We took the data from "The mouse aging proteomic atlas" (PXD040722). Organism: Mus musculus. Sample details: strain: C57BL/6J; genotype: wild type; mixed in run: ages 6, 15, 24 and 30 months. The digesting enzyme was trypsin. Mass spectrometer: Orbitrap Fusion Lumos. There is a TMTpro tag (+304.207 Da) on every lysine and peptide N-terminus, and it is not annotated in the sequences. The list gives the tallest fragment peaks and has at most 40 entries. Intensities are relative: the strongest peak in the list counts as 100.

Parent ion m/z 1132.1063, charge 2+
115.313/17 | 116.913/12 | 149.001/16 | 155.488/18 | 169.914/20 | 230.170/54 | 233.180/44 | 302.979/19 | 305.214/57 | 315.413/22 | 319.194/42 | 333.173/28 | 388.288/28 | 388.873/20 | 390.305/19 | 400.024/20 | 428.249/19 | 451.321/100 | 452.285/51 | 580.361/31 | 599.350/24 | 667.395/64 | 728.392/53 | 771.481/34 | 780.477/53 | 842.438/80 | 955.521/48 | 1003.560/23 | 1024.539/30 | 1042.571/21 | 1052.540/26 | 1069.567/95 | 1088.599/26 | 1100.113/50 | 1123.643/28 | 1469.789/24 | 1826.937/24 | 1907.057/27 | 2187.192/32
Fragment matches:
- 451.321: y1
- 580.361: y2
- 667.395: y3
- 780.477: y4
- 452.285: b1
- 599.350: b2
- 728.392: b3
- 842.438: b4
- 955.521: b5
- 1069.567: b6
- 1052.540: b6-NH3
- 1100.113: precursor-CH4SO++
- 305.214: intact tag
Proposed sequence: FFENLNPM[Oxidation]GILSEK (prob. 80%); alternatively FFENLNP[Oxidation]MGILSEK (prob. 10%)
Precursor neutral mass: 2262.198 Da